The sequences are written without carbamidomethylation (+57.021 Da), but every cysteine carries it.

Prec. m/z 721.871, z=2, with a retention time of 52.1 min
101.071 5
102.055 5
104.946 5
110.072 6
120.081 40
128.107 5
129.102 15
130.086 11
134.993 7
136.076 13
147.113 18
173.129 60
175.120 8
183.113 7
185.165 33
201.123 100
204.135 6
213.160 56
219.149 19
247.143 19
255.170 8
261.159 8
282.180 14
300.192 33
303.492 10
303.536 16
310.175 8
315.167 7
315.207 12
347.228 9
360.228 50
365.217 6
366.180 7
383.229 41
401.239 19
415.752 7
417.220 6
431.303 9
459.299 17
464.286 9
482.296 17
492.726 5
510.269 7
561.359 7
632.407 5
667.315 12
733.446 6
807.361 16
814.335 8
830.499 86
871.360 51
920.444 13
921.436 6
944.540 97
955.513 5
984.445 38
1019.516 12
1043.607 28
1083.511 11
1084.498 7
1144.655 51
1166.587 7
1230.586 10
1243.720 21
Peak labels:
y1: 147.113
y2: 310.175
y6: 667.315
y7: 814.335
y8: 871.360
y9: 984.445
y9++: 492.726
y10: 1083.511
y11: 1230.586
b2: 213.160
b3: 360.228
b4: 459.299
y1-H2O: 129.102
y1-NH3: 130.086
y8-CH4SO: 807.361
y9-CH4SO: 920.444
y10-CH4SO: 1019.516
y11-CH4SO: 1166.587
a2: 185.165
a4: 431.303
VIGM[Oxidation] internal: 417.220
imm(F): 120.081
imm(Y): 136.076
Best candidate: VLFVIGM[Oxidation]GNADYK [99%]
Elemental formula: C66H103N15O19S
Monoisotopic mass: 1441.7275 Da
Matched intensity: 36%
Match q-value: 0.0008
Protein: Stage II sporulation protein P (KB449_23725, A0ABT6TME4)
Residues: 320-332
Precursor neutral mass: 1441.727 Da

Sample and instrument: Organism of origin: Cohnella sp. Conditions of this sample: strain: 56 VKM B-36720; genome: JAZDQE000000000; material: culture supernatant (secretome); extract: in-gel tryptic digest. Enzyme used for proteolysis: trypsin. Measured on Q Exactive HF (HCD).